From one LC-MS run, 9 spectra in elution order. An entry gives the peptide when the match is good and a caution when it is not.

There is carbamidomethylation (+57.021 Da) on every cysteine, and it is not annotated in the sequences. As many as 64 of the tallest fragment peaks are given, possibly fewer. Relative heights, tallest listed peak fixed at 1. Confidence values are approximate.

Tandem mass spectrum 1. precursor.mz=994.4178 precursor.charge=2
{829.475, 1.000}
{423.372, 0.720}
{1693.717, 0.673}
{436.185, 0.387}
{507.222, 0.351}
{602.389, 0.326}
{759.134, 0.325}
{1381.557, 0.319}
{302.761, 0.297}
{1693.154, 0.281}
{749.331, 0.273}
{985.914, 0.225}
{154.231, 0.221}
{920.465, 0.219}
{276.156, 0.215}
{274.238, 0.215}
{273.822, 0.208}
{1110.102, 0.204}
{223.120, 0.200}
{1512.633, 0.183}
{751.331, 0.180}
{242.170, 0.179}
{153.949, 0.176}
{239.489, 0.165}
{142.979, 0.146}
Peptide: KYDAEGSSENSAGNAACEK
Posterior probability: 90%
Elemental formula: C78H122N24O35S; Error: -0.7 ppm; Matched intensity: 25%; Species: Drosophila melanogaster
Peak annotations: 276.156 is y2, 436.185 is y3, 507.222 is y4, 749.331 is y7, 1381.557 is y14, 751.331 is b7, 985.914 is precursor-17^2

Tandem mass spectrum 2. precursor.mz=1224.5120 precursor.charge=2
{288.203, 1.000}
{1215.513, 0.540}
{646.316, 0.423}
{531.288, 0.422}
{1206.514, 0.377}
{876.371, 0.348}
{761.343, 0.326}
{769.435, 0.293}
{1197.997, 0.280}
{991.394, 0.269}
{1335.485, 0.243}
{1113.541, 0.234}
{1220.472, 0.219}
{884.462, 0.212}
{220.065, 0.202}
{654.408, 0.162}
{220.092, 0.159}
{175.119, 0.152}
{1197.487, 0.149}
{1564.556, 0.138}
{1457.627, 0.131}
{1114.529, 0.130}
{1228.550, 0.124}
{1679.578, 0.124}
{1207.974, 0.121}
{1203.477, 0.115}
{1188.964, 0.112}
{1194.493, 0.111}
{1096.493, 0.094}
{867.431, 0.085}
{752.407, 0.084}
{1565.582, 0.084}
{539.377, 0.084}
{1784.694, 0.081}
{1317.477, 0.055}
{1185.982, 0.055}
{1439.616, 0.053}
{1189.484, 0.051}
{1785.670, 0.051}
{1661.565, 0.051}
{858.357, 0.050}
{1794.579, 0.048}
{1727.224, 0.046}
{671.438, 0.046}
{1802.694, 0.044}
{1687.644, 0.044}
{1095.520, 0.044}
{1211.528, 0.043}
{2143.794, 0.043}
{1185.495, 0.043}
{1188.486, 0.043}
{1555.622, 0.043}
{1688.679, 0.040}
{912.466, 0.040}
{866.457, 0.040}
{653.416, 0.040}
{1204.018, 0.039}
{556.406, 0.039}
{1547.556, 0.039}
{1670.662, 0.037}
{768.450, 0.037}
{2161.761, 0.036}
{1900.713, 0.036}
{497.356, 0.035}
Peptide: LLRRDDDNDDNDDDDDQDIR
Posterior probability: 99%
Elemental formula: C93H146N32O46; Error: +1.0 ppm; Matched intensity: 72%; Species: Drosophila melanogaster
Peak annotations: 175.119 is y1, 288.203 is y2, 531.288 is y4, 646.316 is y5, 761.343 is y6, 876.371 is y7, 991.394 is y8, 1220.472 is y10, 1335.485 is y11, 1564.556 is y13, 1679.578 is y14, 539.377 is b4, 654.408 is b5, 769.435 is b6, 884.462 is b7, 1113.541 is b9, 1228.550 is b10, 1457.627 is b12, 1802.694 is b15, 858.357 is y7-18, 1317.477 is y11-18, 1547.556 is y13-17, 1661.565 is y14-18, 752.407 is b6-17, 866.457 is b7-18, 867.431 is b7-17, 1095.520 is b9-18, 1096.493 is b9-17, 1211.528 is b10-17, 1439.616 is b12-18, 1555.622 is b13-17, 1670.662 is b14-17, 1784.694 is b15-18, 1785.670 is b15-17, 1900.713 is b16-17, 2143.794 is b18-17, 1215.513 is precursor-18^2

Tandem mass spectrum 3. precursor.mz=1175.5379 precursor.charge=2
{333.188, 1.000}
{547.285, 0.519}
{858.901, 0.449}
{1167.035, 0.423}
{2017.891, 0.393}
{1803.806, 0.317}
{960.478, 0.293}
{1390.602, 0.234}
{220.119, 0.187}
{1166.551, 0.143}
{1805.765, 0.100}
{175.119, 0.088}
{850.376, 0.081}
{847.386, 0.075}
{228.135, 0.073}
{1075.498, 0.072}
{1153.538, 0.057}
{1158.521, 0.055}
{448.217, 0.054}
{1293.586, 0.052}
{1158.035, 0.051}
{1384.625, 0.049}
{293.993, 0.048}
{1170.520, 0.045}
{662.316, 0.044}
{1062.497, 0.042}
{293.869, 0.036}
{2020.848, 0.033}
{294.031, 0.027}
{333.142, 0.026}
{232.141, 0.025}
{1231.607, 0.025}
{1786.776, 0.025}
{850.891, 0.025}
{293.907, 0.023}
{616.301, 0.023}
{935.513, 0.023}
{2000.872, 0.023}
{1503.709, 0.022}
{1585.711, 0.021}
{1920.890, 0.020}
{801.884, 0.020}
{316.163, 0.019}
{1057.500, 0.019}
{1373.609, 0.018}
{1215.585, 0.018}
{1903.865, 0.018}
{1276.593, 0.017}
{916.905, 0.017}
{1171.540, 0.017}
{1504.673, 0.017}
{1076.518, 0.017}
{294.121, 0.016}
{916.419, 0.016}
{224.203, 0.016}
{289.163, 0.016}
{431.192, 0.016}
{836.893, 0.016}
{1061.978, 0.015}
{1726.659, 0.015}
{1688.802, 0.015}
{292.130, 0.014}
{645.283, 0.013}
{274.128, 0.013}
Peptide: VQYQDNNQERDLGQDVDTGR
Posterior probability: 99%
Elemental formula: C94H148N32O39; Error: +1.3 ppm; Matched intensity: 80%; Species: Drosophila melanogaster
Peak annotations: 175.119 is y1, 232.141 is y2, 333.188 is y3, 448.217 is y4, 547.285 is y5, 662.316 is y6, 847.386 is y8, 960.478 is y9, 1075.498 is y10, 1231.607 is y11, 616.301 is y11^2, 801.884 is y14^2, 858.901 is y15^2, 916.419 is y16^2, 1061.978 is y18^2, 228.135 is b2, 1390.602 is b11, 1803.806 is b15, 2017.891 is b17, 316.163 is y3-17, 431.192 is y4-17, 645.283 is y6-17, 1057.500 is y10-18, 1585.711 is y14-17, 850.376 is y15-17^2, 1786.776 is b15-17, 2000.872 is b17-17, 1166.551 is precursor-18^2, 1167.035 is precursor-17^2, 292.130 is int(QY)

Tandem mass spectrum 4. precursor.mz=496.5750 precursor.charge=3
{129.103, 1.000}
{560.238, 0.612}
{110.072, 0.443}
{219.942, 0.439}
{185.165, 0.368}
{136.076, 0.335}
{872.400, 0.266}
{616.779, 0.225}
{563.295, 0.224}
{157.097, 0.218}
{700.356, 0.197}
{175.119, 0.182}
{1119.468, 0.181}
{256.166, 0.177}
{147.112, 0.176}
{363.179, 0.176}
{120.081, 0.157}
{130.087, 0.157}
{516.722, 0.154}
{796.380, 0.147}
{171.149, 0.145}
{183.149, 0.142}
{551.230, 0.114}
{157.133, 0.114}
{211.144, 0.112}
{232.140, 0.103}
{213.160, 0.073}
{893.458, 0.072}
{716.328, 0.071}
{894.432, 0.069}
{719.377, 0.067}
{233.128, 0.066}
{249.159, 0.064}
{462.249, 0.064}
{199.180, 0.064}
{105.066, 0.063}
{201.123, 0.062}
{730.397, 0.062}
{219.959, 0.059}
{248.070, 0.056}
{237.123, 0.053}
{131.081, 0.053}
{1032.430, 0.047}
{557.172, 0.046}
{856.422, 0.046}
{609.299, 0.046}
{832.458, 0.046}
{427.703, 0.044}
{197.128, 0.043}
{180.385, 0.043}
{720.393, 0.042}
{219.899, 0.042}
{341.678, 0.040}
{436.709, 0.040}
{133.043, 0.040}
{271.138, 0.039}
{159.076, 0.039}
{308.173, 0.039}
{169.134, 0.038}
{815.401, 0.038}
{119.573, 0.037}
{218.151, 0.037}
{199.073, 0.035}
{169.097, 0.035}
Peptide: GVVISCGDHTVMGR
Posterior probability: 99%
Elemental formula: C60H102N20O20S2; Error: +0.7 ppm; Matched intensity: 60%
Peak annotations: 175.119 is y1, 232.140 is y2, 363.179 is y3, 462.249 is y4, 563.295 is y5, 700.356 is y6, 872.400 is y8, 436.709 is y8^2, 1032.430 is y9, 516.722 is y9^2, 1119.468 is y10, 560.238 is y10^2, 616.779 is y11^2, 157.097 is b2, 256.166 is b3, 341.678 is y6-18^2, 427.703 is y8-18^2, 551.230 is y10-18^2, 129.103 is a2, 185.165 is int(VI-28), 201.123 is int(IS), 213.160 is int(VI), 248.070 is int(SC), 110.072 is H immonium, 133.043 is C(cam) immonium

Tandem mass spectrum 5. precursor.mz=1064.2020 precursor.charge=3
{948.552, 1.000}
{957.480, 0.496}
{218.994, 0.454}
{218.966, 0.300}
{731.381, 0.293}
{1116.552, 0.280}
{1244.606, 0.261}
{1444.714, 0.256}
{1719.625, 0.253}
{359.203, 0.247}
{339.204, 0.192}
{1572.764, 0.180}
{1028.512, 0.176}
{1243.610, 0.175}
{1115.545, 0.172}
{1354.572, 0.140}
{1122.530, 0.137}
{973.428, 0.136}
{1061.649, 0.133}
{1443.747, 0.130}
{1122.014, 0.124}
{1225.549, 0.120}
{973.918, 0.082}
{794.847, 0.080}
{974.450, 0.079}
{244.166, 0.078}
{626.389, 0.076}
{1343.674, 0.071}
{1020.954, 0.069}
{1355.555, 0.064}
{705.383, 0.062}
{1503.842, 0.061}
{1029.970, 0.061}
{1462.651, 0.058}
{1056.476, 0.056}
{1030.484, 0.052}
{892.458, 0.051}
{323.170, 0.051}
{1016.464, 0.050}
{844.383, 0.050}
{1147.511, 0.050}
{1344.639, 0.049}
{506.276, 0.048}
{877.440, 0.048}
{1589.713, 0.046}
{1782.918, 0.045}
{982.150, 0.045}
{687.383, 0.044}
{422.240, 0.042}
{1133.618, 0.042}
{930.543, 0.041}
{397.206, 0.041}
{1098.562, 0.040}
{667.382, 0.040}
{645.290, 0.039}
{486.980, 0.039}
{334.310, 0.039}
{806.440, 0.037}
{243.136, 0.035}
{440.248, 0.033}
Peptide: EVQCQHSGALDEPHVEELALPGPAPLATPK
Posterior probability: 90%
Elemental formula: C139H220N38O46S; Error: +2.4 ppm; Matched intensity: 32%; Species: Drosophila melanogaster
Peak annotations: 244.166 is y2, 626.389 is y6, 948.552 is y10, 1061.649 is y11, 1503.842 is y15, 1225.549 is b11, 1354.572 is b12, 794.847 is b14^2, 844.383 is b15^2, 973.428 is b17^2, 1029.970 is b18^2, 1122.014 is b20^2, 930.543 is y10-18, 1020.954 is b18-18^2, 1056.476 is b19-18^2, 323.170 is int(PGPA), 339.204 is int(ALPG)

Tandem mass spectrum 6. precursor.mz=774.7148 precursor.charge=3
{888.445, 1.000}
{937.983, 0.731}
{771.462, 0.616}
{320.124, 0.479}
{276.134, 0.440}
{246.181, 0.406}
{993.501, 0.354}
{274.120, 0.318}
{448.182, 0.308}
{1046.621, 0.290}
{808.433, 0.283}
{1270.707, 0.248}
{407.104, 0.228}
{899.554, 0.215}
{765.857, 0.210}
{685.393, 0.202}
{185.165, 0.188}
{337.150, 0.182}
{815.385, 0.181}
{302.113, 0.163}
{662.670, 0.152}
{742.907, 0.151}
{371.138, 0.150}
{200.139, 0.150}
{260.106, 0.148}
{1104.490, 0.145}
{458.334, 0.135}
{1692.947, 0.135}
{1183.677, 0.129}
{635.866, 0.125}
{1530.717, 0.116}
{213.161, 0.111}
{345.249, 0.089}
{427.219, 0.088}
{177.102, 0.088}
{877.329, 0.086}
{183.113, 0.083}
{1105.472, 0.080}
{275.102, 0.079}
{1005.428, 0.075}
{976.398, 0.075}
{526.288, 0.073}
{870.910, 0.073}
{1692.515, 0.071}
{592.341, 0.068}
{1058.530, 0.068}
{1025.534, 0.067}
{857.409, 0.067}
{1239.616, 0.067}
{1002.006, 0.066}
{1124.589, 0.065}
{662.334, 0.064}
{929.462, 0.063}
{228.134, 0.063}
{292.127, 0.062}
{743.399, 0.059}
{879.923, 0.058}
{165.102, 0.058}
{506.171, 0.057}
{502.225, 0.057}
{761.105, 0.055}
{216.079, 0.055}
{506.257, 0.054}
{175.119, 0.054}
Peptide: DGFQVCMDVSHFKPSELVVK
Posterior probability: 99%
Elemental formula: C103H160N26O31S2; Error: +1.8 ppm; Matched intensity: 72%; Species: Drosophila melanogaster
Peak annotations: 246.181 is y2, 345.249 is y3, 458.334 is y4, 771.462 is y7, 899.554 is y8, 1046.621 is y9, 1183.677 is y10, 592.341 is y10^2, 1270.707 is y11, 635.866 is y11^2, 685.393 is y12^2, 742.907 is y13^2, 808.433 is y14^2, 888.445 is y15^2, 937.983 is y16^2, 1002.006 is y17^2, 320.124 is b3, 448.182 is b4, 879.923 is y15-17^2, 929.462 is y16-17^2, 993.501 is y17-17^2, 302.113 is b3-18, 292.127 is a3, 185.165 is int(LV-28), 200.139 is int(QV-28), 213.161 is int(LV), 228.134 is int(QV), 260.106 is int(VC), 276.134 is int(FQ), 407.104 is int(CMD), 427.219 is int(PSEL), 506.171 is int(VCMD), 526.288 is int(PSELV)

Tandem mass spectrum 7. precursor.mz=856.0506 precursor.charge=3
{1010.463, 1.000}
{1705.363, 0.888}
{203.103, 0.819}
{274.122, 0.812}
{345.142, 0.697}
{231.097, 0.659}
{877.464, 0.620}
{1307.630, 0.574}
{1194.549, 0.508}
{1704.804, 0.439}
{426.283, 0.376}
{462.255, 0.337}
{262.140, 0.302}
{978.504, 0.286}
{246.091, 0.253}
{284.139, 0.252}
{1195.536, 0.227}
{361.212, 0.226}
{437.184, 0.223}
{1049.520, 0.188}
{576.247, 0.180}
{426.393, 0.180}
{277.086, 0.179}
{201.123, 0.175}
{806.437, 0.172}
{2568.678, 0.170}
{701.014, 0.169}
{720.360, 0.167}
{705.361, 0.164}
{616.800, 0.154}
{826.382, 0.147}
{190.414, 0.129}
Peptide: TENMAPWYEHICSELGWTVDK
Posterior probability: 90%
Elemental formula: C114H164N28O36S2; Error: -0.2 ppm; Matched intensity: 60%; Species: Drosophila melanogaster
Peak annotations: 262.140 is y2, 361.212 is y3, 462.255 is y4, 705.361 is y6, 1194.549 is y10, 1307.630 is y11, 1010.463 is y16^2, 231.097 is b2, 345.142 is b3, 203.103 is a2, 201.123 is int(TV), 246.091 is int(NM), 274.122 is int(IC), 284.139 is int(PW), 576.247 is int(PWYE)

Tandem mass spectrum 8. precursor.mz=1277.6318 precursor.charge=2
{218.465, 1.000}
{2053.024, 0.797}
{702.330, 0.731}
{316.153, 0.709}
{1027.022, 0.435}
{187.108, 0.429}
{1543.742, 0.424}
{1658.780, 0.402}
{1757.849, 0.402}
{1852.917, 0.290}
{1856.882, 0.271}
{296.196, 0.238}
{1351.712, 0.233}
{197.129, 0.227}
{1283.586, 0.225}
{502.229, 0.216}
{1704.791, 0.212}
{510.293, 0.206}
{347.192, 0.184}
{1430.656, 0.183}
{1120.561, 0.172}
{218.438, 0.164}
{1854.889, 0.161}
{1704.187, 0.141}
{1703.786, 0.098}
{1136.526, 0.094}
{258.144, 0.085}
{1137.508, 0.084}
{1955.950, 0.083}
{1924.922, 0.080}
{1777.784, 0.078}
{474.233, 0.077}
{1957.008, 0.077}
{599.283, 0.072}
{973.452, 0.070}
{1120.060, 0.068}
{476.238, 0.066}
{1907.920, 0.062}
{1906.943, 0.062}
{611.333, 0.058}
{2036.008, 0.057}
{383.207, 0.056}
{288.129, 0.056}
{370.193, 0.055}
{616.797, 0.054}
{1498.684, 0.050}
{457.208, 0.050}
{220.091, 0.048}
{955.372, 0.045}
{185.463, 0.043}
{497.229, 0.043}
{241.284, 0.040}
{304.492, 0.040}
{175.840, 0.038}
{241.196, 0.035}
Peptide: SVEWPVVVDLFFYRDPEEAEK
Posterior probability: 99%
Elemental formula: C120H172N26O36; Error: +2.5 ppm; Matched intensity: 70%
Peak annotations: 347.192 is y3, 476.238 is y4, 702.330 is y6, 973.452 is y8, 1136.526 is y9, 1283.586 is y10, 1430.656 is y11, 1543.742 is y12, 1658.780 is y13, 1757.849 is y14, 1856.882 is y15, 1955.950 is y16, 2053.024 is y17, 1027.022 is y17^2, 1120.060 is y18^2, 187.108 is b2, 316.153 is b3, 502.229 is b4, 599.283 is b5, 1852.917 is b15, 258.144 is y2-18, 2036.008 is y17-17, 474.233 is a4, 197.129 is int(PV), 296.196 is int(PVV), 383.207 is int(WPV), 510.293 is int(PVVVD), 1120.561 is y18^2 M+1

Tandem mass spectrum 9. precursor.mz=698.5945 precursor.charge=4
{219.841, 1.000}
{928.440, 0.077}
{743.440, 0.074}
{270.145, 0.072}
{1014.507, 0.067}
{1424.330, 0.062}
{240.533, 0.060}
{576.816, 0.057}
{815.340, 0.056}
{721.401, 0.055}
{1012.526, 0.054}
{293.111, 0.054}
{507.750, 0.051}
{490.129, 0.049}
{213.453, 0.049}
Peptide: NDFHGLMLPSIYEIFPQFFFNSK
Posterior probability: 60%
Peak annotations: 1014.507 is y8, 507.750 is y8^2, 815.340 is b7, 928.440 is b8

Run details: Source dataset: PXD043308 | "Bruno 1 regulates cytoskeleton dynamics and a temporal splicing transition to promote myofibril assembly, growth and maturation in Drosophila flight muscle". The sample was obtained from Drosophila melanogaster. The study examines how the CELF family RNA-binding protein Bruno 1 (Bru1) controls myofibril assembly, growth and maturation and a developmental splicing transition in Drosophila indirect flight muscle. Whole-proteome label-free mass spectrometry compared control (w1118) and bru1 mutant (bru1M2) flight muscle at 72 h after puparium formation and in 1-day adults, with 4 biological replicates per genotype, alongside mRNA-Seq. Sample conditions: material: flight muscle. The proteins had been digested by trypsin. Precursors were fragmented using HCD; instrument: Q Exactive HF.